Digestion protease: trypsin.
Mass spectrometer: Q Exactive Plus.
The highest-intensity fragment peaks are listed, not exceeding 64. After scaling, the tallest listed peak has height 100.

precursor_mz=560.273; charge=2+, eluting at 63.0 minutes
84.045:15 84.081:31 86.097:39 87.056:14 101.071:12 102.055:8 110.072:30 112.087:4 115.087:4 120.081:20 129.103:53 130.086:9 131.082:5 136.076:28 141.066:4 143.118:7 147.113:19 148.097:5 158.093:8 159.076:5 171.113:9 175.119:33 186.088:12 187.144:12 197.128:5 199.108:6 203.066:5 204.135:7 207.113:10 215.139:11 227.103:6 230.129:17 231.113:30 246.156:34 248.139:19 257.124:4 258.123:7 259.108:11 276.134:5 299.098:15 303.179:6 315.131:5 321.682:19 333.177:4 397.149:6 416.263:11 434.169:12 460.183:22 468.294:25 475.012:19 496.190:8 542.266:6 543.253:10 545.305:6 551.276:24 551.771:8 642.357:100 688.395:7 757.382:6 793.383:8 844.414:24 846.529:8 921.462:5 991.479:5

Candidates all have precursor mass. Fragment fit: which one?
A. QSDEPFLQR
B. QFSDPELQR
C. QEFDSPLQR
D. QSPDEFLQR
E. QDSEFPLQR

B

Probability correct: 0.99
Peak labels: 642.357 y5 | 86.097 imm L/I | 175.119 y1 | 551.276 precursor-H2O++ | 844.414 y7 | 460.183 b4-H2O | 120.081 imm F | 321.682 y5++ | 248.139 a2 | 84.045 imm E-H2O | 101.071 a1 | 416.263 y3 | 259.108 b2-NH3 | 102.055 imm E | 158.093 y1-NH3 | 258.123 b2-H2O | 757.382 y6 | 227.103 internal PE | 303.179 y2 | 545.305 y4 | 199.108 internal PE-CO | 991.479 y8 | 276.134 b2 | 203.066 internal SD | 112.087 imm R-NH3